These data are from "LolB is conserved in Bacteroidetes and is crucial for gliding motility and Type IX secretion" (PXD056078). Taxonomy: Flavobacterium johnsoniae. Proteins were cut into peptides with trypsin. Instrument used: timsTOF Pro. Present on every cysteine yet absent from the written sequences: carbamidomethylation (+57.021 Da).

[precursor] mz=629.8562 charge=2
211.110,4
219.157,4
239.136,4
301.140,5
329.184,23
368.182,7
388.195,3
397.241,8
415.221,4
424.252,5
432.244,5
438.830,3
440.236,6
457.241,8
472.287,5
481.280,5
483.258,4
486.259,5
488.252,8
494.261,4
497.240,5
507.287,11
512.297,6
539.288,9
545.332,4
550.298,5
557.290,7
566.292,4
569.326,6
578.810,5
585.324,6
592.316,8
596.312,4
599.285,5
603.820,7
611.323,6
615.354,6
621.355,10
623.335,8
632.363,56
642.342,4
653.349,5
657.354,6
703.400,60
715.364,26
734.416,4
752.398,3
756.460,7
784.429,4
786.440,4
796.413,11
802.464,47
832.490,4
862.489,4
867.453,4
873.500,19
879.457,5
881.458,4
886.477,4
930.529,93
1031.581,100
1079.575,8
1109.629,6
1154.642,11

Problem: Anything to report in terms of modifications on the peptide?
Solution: No, none to report.

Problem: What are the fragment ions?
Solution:
1031.581	y11
930.529	y10
703.400	y7
632.363	y6
802.464	y8
329.184	b3
873.500	y9
507.287	y11-H2O++
539.288	b6-NH3
457.241	b5
432.244	y4
415.221	y4-NH3
211.110	b2-NH3
545.332	y5

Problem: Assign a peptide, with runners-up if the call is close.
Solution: NLTGAVASIDVAK, probability 0.99